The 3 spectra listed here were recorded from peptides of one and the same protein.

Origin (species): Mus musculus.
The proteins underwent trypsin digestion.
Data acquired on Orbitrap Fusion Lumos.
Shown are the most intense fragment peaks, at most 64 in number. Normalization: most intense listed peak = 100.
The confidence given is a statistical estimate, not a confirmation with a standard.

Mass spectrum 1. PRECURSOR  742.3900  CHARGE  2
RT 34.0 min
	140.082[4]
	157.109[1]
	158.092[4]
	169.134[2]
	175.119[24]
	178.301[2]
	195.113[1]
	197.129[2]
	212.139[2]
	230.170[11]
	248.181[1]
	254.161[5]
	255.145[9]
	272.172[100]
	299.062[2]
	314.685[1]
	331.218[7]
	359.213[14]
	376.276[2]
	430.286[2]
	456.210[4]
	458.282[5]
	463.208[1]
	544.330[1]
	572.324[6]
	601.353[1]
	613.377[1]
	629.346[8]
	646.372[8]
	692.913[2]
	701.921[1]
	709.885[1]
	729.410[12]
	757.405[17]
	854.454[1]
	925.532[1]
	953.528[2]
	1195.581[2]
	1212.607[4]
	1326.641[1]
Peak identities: y1 (175.119), y2 (272.172), b1 (359.213), b2 (458.282), b3 (572.324), b4 (629.346), b5 (757.405), b6 (854.454), b7 (953.528), b10 (1212.607), y1-H2O (157.109), y1-NH3 (158.092), y2-H2O (254.161), y2-NH3 (255.145), b10-NH3 (1195.581), a1 (331.218), a2 (430.286), a3 (544.330), a4 (601.353), a5 (729.410), a7 (925.532), PV-CO internal (169.134), PV internal (197.129), PVGSD internal (456.210), whole tag (230.170)
Top hit: (+229.16)-EVNGQPVGSDPR
Est. probability: 99%

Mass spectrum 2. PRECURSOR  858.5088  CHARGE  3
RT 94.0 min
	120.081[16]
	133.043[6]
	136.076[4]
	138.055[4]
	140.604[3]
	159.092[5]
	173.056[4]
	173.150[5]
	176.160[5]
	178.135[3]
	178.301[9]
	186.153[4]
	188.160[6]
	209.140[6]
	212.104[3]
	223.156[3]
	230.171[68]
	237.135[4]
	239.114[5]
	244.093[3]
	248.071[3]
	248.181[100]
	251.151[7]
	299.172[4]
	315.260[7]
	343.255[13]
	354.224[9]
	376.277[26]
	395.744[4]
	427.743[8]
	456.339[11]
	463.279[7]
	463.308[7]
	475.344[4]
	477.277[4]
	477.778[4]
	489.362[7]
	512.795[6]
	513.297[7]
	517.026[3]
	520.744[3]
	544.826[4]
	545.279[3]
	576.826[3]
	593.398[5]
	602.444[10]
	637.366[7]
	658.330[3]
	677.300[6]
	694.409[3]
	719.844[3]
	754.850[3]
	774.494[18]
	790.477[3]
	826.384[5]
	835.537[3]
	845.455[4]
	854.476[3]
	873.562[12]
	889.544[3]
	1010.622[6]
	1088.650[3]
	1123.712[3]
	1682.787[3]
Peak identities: y1 (376.277), y2 (489.362), y3 (602.444), y5 (774.494), y6 (873.562), y7 (1010.622), y8 (1123.712), b1 (343.255), b2 (456.339), b3 (593.398), b5 2+ (354.224), b6 (854.476), b6 2+ (427.743), b7 2+ (477.277), b8 2+ (512.795), b9 2+ (576.826), b6-CH4SO (790.477), b7-CH4SO (889.544), b9-CH4SO (1088.650), a1 (315.260), VAQ internal (299.172), whole tag (230.171), b7 2+ iso1 (477.778), b8 2+ iso1 (513.297)
Top hit: (+229.16)-ILHGGM(+15.99)VAQQGLLHVGDIIK(+229.16)
Est. probability: 99%

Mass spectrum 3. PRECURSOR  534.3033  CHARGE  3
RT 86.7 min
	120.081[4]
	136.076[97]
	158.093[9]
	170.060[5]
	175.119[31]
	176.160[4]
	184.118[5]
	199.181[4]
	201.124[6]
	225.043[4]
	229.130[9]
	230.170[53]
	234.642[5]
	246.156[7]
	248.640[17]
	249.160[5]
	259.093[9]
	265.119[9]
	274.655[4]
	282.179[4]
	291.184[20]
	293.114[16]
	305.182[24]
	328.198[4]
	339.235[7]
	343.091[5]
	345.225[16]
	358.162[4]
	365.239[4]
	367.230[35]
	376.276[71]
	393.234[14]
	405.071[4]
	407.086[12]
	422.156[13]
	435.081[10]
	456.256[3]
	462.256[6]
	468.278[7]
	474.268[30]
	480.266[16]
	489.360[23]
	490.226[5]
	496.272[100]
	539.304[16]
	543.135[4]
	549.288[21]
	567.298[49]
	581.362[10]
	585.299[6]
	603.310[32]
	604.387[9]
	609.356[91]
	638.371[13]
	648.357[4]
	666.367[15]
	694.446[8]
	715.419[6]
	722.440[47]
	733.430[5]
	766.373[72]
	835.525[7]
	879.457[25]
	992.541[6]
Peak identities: y1 (175.119), y2 (246.156), y3 (345.225), y4 (474.268), y5 (603.310), y6 (766.373), y7 (879.457), y8 (992.541), b1 (367.230), b1 2+ (184.118), b2 (496.272), b2 2+ (248.640), b3 (609.356), b3 2+ (305.182), b4 (722.440), b5 (835.525), y1-NH3 (158.093), y2-NH3 (229.130), y3-NH3 (328.198), y4-H2O (456.256), y5-H2O (585.299), a1 (339.235), a2 (468.278), a3 (581.362), a4 (694.446), EE internal (259.093), YE-CO internal (265.119), YE internal (293.114), EEV internal (358.162), YEE internal (422.156), immonium Y (136.076), whole tag (230.170)
Top hit: (+229.16)-HELLIYEEVAR
Est. probability: 99%

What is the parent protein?
MAGUK p55 subfamily member 2 (Mpp2, Q9WV34).

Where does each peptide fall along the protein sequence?
ILHGGMVAQQGLLHVGDIIK (167-186), EVNGQPVGSDPR (187-198), HELLIYEEVAR (334-344).

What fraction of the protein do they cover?
Out of 552 residues, 43; that is 8%.